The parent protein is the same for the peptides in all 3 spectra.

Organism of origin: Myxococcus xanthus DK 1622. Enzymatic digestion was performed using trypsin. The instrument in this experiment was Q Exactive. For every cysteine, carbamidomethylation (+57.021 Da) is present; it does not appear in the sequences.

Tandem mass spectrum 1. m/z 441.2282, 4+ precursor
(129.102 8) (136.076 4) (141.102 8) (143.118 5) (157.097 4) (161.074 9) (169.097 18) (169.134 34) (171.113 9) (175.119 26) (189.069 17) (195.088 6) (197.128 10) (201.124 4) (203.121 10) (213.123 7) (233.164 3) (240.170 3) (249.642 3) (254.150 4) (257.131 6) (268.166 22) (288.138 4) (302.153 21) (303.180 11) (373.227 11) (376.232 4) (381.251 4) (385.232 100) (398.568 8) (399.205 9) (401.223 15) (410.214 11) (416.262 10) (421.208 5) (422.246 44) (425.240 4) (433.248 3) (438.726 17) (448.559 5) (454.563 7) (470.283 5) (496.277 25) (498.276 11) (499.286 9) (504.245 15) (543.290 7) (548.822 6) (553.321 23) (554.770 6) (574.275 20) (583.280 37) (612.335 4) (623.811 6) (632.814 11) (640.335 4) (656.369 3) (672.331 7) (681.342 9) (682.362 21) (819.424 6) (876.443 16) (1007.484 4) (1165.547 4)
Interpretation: LGMVPVGTMGHEHIQR (0.99)
Peak identities: {"y_10^2+": 583.280, "internal-VP-28": 169.134, "y_1": 175.119, "y_4": 553.321, "y_5": 682.362, "b_3": 302.153, "y_10-18^2+": 574.275, "internal-GM": 189.069, "y_7^2+": 438.726, "y_7": 876.443, "y_8^2+": 504.245, "b_4": 401.223, "b_5": 498.276, "a_4": 373.227, "y_6^2+": 410.214, "y_2": 303.180, "y_11^2+": 632.814, "internal-VP": 197.128, "y_3": 416.262, "b_2": 171.113, "y_12^2+": 681.342, "internal-GM-28": 161.074, "internal-VG-28": 129.102, "y_12^3+": 454.563, "y_12-18^2+": 672.331, "y_6": 819.424, "internal-GH": 195.088, "y_9^2+": 554.770, "y_11-18^2+": 623.811, "a_2": 143.118, "a_5": 470.283, "internal-GMV": 288.138, "y_8": 1007.484, "internal-PVG": 254.150, "internal-VG": 157.097, "y_10": 1165.547}

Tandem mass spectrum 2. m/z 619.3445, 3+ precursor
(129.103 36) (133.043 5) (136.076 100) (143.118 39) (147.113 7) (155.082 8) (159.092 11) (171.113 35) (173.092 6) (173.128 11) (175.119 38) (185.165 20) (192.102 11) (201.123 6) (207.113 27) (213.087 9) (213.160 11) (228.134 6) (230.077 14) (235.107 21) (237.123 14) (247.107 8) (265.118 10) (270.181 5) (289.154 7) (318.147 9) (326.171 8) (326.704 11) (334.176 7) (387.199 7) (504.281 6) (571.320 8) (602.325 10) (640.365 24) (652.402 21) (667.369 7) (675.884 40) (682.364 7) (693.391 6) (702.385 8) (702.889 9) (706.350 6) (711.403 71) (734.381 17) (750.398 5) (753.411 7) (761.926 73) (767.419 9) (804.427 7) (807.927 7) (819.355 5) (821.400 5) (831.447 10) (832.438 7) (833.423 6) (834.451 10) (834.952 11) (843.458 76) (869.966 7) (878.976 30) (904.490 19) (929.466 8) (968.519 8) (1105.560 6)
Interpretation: VAYTAATQALVDALHRR (0.99)
Peak identities: {"immonium Y": 136.076, "y_15^2+": 843.458, "y_14^2+": 761.926, "y_13^2+": 711.403, "y_12^2+": 675.884, "a_2": 143.118, "y_1": 175.119, "b_2": 171.113, "y_16^2+": 878.976, "internal-AY-28": 207.113, "y_11^2+": 640.365, "y_5": 652.402, "internal-AY": 235.107, "internal-LV-28": 185.165, "internal-YT-28": 237.123, "y_5^2+": 326.704, "internal-LV": 213.160, "y_15-17^2+": 834.952, "internal-YT": 265.118, "y_15-18^2+": 834.451, "y_13-17^2+": 702.889, "internal-YT-18": 247.107, "internal-TA-18": 155.082, "y_14-17^2+": 753.411, "y_16-18^2+": 869.966, "y_12-17^2+": 667.369, "b_3": 334.176, "internal-TA": 173.092, "y_6-17": 750.398}

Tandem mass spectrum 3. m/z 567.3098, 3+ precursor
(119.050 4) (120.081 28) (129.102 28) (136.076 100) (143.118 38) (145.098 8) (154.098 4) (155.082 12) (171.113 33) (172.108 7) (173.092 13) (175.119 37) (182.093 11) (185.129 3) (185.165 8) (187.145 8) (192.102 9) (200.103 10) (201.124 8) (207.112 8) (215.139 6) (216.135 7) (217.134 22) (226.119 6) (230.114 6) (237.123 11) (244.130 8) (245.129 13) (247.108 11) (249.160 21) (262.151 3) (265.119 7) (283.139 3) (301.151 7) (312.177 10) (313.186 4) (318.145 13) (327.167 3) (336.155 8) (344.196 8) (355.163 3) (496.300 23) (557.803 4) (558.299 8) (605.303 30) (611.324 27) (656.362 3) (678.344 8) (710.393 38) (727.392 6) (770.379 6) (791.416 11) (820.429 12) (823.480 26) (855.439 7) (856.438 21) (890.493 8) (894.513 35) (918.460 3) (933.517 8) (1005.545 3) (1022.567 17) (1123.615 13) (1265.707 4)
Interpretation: VAYTAATQALVDALHR (0.99)
Peak identities: {"immonium Y": 136.076, "y_6": 710.393, "a_2": 143.118, "y_1": 175.119, "y_8": 894.513, "b_2": 171.113, "y_5": 611.324, "y_7": 823.480, "y_4": 496.300, "y_9": 1022.567, "internal-AYT-18": 318.145, "y_10": 1123.615, "internal-TA": 173.092, "internal-TA-18": 155.082, "internal-YT-18": 247.108, "internal-YT-28": 237.123, "y_2": 312.177, "internal-QA": 200.103, "internal-TA-28": 145.098, "internal-AYT": 336.155, "internal-TAA": 244.130, "b_7": 678.344, "internal-ATQ": 301.151, "internal-YT": 265.119, "internal-QA-28": 172.108, "internal-TQ": 230.114, "internal-TAA-18": 226.119, "internal-QAL": 313.186, "y_12": 1265.707, "y_9-17": 1005.545, "internal-ATQ-18": 283.139, "internal-AL": 185.129}

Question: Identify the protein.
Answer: nicotinate phosphoribosyltransferase (MXAN_5575, Q1D0V9).

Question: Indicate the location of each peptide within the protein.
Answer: LGMVPVGTMGHEHIQR (233-248), VAYTAATQALVDALHR (458-473), VAYTAATQALVDALHRR (458-474).

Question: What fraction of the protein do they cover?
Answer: Covered residues: 33/481 (7%).